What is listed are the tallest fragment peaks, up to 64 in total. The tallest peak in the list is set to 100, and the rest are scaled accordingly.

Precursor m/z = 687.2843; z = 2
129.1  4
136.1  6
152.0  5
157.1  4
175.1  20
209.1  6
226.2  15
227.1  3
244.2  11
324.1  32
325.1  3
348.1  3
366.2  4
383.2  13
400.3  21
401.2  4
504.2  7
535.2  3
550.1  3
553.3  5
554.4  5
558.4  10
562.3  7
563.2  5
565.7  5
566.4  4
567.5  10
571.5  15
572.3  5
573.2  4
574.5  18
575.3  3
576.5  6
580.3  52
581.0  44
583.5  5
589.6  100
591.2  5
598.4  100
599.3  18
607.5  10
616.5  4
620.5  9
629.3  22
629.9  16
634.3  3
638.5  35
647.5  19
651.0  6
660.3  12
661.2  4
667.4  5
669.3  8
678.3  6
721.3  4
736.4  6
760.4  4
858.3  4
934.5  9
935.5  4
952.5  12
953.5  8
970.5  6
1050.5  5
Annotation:
mz,ion
175.1,y1 +R
400.3,y3 +PQ
598.4,y5 +PT
1050.5,y9
324.1,b2 +RS[Phospho]
157.1,y1-H2O
580.3,y5-H2O
667.4,y6-H3PO4
952.5,y9-H3PO4
226.2,b2-H3PO4
504.2,b4-H2O
591.2,b5-H2O
129.1,a1
383.2,y6++ or y3-NH3
638.5,p-H3PO4++
401.2,y3 isotope
599.3,y5 isotope
Peptide: RS[Phospho]PTSS[Phospho]PTPQR
How sure: very low
Alternative assignments: RS[Phospho]PTSSPT[Phospho]PQR - very low; RS[Phospho]PTS[Phospho]SPTPQR - very low; RS[Phospho]PT[Phospho]SSPTPQR - very low
Positional isomers that this scan does not fully resolve.
Protein: Dynamin-1 (Dnm1, P39053)
Protein positions: 773-783
Protein's organism: Mus musculus
Precursor neutral mass: 1372.554 Da

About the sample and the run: The sample comes from Mus musculus. Acquisition was done on Orbitrap Fusion Lumos. Expect fragment mass errors of up to 0.5 m/z.